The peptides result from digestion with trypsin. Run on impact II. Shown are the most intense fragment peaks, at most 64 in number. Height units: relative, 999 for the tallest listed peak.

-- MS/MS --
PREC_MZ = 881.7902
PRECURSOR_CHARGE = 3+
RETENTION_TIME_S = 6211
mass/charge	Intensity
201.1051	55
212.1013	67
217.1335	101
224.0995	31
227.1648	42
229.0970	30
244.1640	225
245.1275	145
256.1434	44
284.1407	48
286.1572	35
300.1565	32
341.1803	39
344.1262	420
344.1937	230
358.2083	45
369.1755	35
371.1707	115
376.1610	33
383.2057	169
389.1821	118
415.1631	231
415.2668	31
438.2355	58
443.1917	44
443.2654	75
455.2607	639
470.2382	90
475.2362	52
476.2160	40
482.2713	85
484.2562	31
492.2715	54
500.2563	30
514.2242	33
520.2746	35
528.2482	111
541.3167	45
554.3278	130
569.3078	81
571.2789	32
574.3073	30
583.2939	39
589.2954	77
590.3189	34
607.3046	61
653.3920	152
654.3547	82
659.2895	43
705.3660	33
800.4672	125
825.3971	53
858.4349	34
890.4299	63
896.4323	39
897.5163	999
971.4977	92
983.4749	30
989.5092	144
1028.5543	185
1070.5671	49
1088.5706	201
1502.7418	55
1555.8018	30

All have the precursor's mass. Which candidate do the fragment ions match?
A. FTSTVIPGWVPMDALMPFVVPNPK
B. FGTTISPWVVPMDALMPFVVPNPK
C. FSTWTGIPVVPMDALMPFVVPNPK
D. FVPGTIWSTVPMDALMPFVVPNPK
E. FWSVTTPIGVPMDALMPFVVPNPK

Choice B, FGTTISPWVVPMDALMPFVVPNPK. b and y ion matches: 12 for A, 15 for B, 13 for C, 13 for D and 12 for E.

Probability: 99%
Interpreted peaks:
y2 244.1640
y3 358.2083
y4 455.2607
y5 554.3278
y6 653.3920
y7 800.4672
y8 897.5163
y9 1028.5543
y14 1555.8018
b5 520.2746
b6 607.3046
b8 890.4299
b9 989.5092
b10 1088.5706
b14 1502.7418
y3-NH3 341.1803
y4-NH3 438.2355
b4-H2O 389.1821
b6-H2O 589.2954
b9-H2O 971.4977
b10-H2O 1070.5671
int(PN) 212.1013
int(PF-CO) 217.1335
int(PF) 245.1275
int(PW-CO) 256.1434
int(PW) 284.1407
int(DAL) 300.1565
int(PMD) 344.1262
int(PFV) 344.1937
int(SPW) 371.1707
int(PWV) 383.2057
int(PMDA) 415.1631
int(VPMD) 443.1917
int(PFVV) 443.2654
int(SPWV) 470.2382
int(MPFV) 475.2362
int(PWVV) 482.2713
int(ISPW) 484.2562
int(PMDAL) 528.2482
int(PFVVPN) 654.3547
int(PMDALM) 659.2895